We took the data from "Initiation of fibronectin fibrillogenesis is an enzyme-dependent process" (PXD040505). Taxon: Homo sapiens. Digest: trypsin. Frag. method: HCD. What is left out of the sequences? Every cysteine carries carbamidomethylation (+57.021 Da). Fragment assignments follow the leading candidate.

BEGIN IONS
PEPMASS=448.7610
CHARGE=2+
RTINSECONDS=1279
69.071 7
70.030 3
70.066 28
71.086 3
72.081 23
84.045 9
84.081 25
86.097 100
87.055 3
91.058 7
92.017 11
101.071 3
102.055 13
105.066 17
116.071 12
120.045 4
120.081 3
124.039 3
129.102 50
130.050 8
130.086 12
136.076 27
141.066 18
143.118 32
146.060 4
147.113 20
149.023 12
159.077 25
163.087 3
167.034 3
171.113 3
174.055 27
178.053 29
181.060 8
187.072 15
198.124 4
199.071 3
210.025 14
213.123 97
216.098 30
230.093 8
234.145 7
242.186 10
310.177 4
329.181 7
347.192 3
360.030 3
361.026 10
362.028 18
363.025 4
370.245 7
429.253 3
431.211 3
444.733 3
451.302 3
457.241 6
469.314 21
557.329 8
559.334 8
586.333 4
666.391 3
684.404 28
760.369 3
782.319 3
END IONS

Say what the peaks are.
m/z 70.066: imm P
m/z 72.081: imm V
m/z 84.045: imm Q-NH3
m/z 84.081: imm K-NH3
m/z 86.097: imm L/I
m/z 101.071: imm Q
m/z 116.071: y1
m/z 199.071: b2-NH3
m/z 213.123: y2
m/z 216.098: b2
m/z 329.181: b3
m/z 370.245: internal LQK
m/z 457.241: b4
m/z 469.314: internal LQKV
m/z 666.391: b6-H2O
m/z 684.404: b6

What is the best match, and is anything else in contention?
SQLQKVPP
Chance of being right: 0.95

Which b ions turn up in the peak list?
b2, b3, b4 and b6.

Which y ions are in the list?
y1 and y2.